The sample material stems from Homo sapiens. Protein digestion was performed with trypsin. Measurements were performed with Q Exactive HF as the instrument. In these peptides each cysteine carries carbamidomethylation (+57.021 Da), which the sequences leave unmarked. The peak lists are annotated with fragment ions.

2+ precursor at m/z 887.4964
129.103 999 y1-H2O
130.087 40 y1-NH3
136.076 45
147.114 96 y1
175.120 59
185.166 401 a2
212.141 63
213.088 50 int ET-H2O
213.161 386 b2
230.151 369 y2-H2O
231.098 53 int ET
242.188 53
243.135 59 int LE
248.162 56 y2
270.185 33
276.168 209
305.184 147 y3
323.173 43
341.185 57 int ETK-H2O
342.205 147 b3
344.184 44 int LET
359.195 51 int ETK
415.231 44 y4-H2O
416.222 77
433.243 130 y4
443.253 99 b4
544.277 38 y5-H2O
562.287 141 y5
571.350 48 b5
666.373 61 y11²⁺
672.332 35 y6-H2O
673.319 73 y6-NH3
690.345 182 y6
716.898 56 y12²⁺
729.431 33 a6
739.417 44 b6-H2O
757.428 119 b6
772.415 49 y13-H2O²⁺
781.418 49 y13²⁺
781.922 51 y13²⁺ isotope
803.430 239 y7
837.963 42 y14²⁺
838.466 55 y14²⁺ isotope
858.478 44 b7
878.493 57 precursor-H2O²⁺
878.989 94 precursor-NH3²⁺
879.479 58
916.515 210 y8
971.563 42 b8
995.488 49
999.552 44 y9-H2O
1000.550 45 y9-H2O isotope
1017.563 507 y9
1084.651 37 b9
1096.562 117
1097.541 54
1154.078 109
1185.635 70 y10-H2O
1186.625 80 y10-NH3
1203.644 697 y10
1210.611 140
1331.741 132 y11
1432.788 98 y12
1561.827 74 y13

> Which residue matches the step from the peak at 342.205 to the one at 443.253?
The difference is 101.048, which corresponds to threonine (T), residue mass 101.048.

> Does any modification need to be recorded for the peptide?
No, there is none to report.

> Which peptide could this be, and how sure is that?
  VLETKWTLLQEQGTK (0.99)